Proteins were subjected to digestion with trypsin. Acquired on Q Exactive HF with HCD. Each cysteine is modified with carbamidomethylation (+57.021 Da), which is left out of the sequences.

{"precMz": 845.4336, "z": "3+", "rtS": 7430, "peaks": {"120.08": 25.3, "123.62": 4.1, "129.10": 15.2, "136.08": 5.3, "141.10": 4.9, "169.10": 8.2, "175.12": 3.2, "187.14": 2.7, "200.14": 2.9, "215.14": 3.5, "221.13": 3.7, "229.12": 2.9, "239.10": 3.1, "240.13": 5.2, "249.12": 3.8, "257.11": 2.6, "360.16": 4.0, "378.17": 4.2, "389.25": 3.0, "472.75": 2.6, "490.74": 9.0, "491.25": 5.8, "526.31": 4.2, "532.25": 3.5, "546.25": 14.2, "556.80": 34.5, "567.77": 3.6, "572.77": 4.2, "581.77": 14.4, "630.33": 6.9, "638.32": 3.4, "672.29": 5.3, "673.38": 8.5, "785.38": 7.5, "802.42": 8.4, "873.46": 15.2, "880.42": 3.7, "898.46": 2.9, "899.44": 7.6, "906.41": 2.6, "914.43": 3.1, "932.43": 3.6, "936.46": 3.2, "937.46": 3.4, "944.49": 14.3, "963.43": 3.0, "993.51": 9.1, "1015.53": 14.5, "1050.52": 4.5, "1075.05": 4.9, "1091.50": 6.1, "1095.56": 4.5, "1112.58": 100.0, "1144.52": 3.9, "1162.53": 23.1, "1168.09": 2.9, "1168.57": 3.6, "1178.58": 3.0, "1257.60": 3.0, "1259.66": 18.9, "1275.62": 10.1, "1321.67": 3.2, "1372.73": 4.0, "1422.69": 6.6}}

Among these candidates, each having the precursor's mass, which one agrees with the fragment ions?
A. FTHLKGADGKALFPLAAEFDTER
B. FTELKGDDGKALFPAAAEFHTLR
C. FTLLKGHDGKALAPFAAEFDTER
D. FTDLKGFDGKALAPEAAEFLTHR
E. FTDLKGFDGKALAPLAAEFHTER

Which one? B, FTELKGDDGKALFPAAAEFHTLR. b and y ions matched in the spectrum: 3 for A, 19 for B, 2 for C, 8 for D and 2 for E.

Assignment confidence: 90%
Fragment ions:
mz,ion
120.08,imm F
141.10,int. PA-28
169.10,int. PA
175.12,y1
187.14,int. TL-28
200.14,int. KA
215.14,int. TL
221.13,a2
240.13,int. PAA
249.12,b2
360.16,b3-18
378.17,b3
389.25,y3
472.75,y8^2
491.25,b4
526.31,y4
556.80,y10^2
630.33,y11^2
673.38,y5
802.42,y6
873.46,y7
906.41,b8
944.49,y8
963.43,b9
1015.53,y9
1095.56,y10-17
1112.58,y10
1259.66,y11
1372.73,y12